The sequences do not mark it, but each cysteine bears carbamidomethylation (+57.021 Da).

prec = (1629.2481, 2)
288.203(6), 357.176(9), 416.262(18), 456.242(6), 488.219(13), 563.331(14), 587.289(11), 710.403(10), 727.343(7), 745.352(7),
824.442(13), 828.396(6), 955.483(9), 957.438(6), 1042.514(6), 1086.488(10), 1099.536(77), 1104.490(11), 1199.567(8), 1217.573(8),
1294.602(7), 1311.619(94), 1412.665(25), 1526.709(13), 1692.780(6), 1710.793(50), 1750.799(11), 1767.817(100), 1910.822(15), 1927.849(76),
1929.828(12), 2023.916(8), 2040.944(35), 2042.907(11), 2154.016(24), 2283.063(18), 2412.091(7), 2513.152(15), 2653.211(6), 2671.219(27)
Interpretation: MDLGAVGTTEEILCGPSNTPDGSMNFFGALR
Match probability: 0.99
Modified residues: only the fixed ones
Formula: C138H217N37O48S3
Calculated monoisotopic mass: 3256.4839 Da
Precursor mass error: -0.7 ppm
Intensity explained: 96%
Bond coverage: 21 of 30
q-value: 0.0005
Taxon: Streptomyces rimosus
Observed mass: 3256.482 Da
Order taken from the database: M1-A5, G7-T8, P16-S17, P20-D21, G28-A29, L30-R31
Identified fragments: 288.203 is y2; 357.176 is internal DLGA; 416.262 is y4; 488.219 is b5; 563.331 is y5; 587.289 is b6; 710.403 is y6; 727.343 is b8-H2O; 745.352 is b8; 824.442 is y7; 828.396 is b9-H2O; 955.483 is y8; 957.438 is b10-H2O; 1042.514 is y9; 1086.488 is b11-H2O; 1099.536 is y10; 1104.490 is b11; 1199.567 is b12-H2O; 1217.573 is b12; 1294.602 is y12-NH3; 1311.619 is y12; 1412.665 is y13; 1526.709 is y14; 1692.780 is y16-H2O; 1710.793 is y16; 1750.799 is y17-NH3; 1767.817 is y17; 1910.822 is y18-NH3; 1927.849 is y18; 2023.916 is y19-NH3; 2040.944 is y19; 2154.016 is y20; 2283.063 is y21; 2412.091 is y22; 2513.152 is y23; 2653.211 is y25-H2O; 2671.219 is y25

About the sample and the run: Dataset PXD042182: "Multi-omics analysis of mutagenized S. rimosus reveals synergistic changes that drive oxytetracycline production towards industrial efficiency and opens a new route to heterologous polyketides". organism=Streptomyces rimosus subsp. rimosus. Sample details: material: cells. Proteins were cut into peptides with trypsin. Tandem mass spectra were obtained on Q Exactive HF. Charge deconvolution was applied to those fragments whose charge was readable.